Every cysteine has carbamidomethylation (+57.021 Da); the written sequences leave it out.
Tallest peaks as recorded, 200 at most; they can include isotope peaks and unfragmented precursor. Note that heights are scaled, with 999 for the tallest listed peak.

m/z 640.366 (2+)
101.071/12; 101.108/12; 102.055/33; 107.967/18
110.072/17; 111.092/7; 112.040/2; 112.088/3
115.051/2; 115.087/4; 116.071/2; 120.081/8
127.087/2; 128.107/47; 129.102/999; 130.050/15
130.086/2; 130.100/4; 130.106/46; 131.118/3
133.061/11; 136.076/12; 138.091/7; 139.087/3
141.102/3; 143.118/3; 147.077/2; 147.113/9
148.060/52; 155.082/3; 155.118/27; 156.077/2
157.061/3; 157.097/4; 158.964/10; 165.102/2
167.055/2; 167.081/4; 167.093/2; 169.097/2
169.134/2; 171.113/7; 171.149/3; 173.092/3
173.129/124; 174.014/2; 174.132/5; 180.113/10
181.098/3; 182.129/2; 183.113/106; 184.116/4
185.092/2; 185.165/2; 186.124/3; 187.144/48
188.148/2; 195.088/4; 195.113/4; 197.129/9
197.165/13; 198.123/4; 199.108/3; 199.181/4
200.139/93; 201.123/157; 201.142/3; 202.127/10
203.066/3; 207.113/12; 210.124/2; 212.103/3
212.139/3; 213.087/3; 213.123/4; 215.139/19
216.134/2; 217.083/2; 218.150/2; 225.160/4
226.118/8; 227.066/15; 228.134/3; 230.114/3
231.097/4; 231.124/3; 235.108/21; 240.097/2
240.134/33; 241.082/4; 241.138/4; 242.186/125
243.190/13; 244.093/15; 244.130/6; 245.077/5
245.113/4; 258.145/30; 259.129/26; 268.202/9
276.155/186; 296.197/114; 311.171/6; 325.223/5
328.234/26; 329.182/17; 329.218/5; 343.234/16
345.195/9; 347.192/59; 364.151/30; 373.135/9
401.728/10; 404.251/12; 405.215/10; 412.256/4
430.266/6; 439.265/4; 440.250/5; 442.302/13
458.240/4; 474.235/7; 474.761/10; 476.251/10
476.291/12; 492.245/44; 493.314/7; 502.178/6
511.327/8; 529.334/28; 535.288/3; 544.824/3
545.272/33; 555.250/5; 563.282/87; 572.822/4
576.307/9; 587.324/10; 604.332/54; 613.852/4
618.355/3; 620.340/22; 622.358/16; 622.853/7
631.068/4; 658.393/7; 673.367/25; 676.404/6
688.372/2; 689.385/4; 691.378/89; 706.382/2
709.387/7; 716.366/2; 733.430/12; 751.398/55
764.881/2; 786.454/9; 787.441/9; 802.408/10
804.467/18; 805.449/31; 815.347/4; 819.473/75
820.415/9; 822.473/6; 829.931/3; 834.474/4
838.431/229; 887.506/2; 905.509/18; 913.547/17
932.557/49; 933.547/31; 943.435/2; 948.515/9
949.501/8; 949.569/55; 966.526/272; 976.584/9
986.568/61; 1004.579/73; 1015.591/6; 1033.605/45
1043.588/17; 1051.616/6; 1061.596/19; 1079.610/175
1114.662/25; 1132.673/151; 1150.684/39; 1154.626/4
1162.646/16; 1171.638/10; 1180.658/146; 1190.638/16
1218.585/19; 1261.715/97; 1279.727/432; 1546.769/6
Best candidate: VTLKSFEKAKE
Confidence: confident
Other contenders: n/a
Modified residues: none
Molecular formula: C58H98N14O18
Explained intensity: 58%
Bonds covered: 10 of 10
Protein match: Peptidyl-prolyl cis-trans isomerase FKBP5 (FKBP5, Q13451)
Assigned peaks: 101.108 [Imm-K] | 102.055 [Imm-E] | 120.081 [Imm-F] | 130.050 [y1-H2O] | 148.060 [y1] | 173.129 [a2] | 174.132 [a2 isotope] | 183.113 [b2-H2O] | 184.116 [b2-H2O isotope] | 187.144 [int TL-CO] | 188.148 [int TL-CO isotope] | 197.129 [int TL-H2O] | 198.123 [int KS-H2O] | 200.139 [int KA] | 201.123 [b2] | 201.142 [int KA isotope] | 202.127 [b2 isotope] | 207.113 [int SF-CO] | 215.139 [int TL] | 216.134 [int KS] | 235.108 [int SF] | 242.186 [int LK] | 243.190 [int LK isotope] | 258.145 [y2-H2O] | 259.129 [y2-NH3] | 276.155 [y2] | 296.197 [b3-H2O] | 325.223 [int TLK-H2O] | 328.234 [int KAK] | 329.182 [y3-H2O] | 329.218 [int LKS] | 343.234 [int TLK] | 347.192 [y3] | 364.151 [int SFE] | 405.215 [int FEK] | 430.266 [int TLKS] | 442.302 [b4] | 474.761 [y8-H2O^2] | 476.251 [int FEKA] | 492.245 [int KSFE] | 511.327 [b5-H2O] | 529.334 [b5] | 604.332 [y5] | 658.393 [b6-H2O] | 676.404 [b6] | 751.398 [y6] | 787.441 [b7-H2O] | 805.449 [b7] | 820.415 [y7-H2O] | 838.431 [y7] | 933.547 [b8] | 948.515 [y8-H2O] | 949.501 [y8-NH3] | 966.526 [y8] | 976.584 [a9] | 986.568 [b9-H2O] | 1004.579 [b9] | 1061.596 [y9-H2O] | 1079.610 [y9] | 1114.662 [b10-H2O] | 1132.673 [b10] | 1162.646 [y10-H2O] | 1180.658 [y10] | 1279.727 [parent]

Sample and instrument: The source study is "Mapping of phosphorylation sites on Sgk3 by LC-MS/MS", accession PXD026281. Organism: Homo sapiens. Sample details: strain: HEK 293T cells (expression host); material: purified recombinant Sgk3 protein; extract: GluC digest. Cleavage enzyme: Glu-C. The mass spectrometer was Q Exactive. The software merged each recognised isotope cluster into one peak at charge 1.